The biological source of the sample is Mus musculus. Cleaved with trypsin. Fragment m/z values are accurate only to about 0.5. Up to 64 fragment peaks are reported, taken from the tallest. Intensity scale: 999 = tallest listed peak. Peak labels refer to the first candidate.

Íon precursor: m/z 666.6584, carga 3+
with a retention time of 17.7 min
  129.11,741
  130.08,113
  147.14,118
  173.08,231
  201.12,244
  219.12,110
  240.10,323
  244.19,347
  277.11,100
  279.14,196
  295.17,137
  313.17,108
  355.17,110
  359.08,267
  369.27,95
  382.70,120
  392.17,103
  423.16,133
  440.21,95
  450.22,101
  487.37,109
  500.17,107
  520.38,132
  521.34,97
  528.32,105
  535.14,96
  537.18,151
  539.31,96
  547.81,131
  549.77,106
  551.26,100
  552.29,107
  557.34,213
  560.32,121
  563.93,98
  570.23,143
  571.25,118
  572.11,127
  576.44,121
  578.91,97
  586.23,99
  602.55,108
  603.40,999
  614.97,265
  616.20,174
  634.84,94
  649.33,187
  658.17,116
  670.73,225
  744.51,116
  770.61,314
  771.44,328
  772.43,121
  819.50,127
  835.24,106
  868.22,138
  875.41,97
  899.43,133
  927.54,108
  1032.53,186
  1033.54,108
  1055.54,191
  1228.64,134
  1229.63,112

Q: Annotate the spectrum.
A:
mz,ion
129.11,y1-H2O
147.14,y1
173.08,a2
201.12,b2
244.19,y2
440.21,b4-H2O
487.37,y4
557.34,y9-H2O++ or y14+++
563.93,b10++
614.97,y10++
744.51,y6
770.61,y13++
835.24,y14++
899.43,y15++
1032.53,y8
1033.54,y8 13C
1228.64,y10
1229.63,y10 13C

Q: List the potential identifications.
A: AEEKPSQPVC(+57.02)QKENEPK
Estimated confidence: 99%

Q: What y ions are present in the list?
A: y1, y2, y4, y6, y8, y10, y13, y14 and y15.

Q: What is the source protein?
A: Transducin beta-like protein 2 (Tbl2, Q9R099), residues 34 to 50.